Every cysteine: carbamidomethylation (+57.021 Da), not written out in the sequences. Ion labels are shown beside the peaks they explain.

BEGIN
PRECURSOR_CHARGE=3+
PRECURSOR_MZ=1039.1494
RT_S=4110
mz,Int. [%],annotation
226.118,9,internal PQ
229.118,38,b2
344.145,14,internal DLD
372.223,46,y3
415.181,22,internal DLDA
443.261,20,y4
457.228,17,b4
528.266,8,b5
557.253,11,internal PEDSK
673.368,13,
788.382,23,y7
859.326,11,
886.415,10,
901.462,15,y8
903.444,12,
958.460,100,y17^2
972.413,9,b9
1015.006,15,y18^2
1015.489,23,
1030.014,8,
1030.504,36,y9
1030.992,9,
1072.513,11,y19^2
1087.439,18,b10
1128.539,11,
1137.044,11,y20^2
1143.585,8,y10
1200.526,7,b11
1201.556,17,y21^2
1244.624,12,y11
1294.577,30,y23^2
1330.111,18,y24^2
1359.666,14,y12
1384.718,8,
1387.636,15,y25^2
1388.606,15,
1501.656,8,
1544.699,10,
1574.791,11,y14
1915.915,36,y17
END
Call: IDLDAGEEEDIPEDSKDTIEIDTEAPQK 0.99
Chemical formula: C130H207N31O57
Monoisotopic mass: 3114.4252 Da
Precursor error: +0.4 ppm
Explained intensity: 81%
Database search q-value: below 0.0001
Source protein: Sodium/glucose cotransporter 1 (Slc5a1, Q8C3K6)
Protein positions: 571-598
Residues the ladder does not order: I1-D2, G6-E7, P12-D14, S15-K16, D22-E24, P26-K28

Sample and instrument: In terms of species, the sample is from Mus musculus. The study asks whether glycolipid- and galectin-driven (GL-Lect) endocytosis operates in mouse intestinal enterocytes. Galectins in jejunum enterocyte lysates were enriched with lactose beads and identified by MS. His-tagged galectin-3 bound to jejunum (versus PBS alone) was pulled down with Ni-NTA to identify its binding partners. Sample details: strain: C57BL/6; material: jejunum enterocytes. Peptides were produced with trypsin as the protease. Tandem mass spectra were obtained by HCD.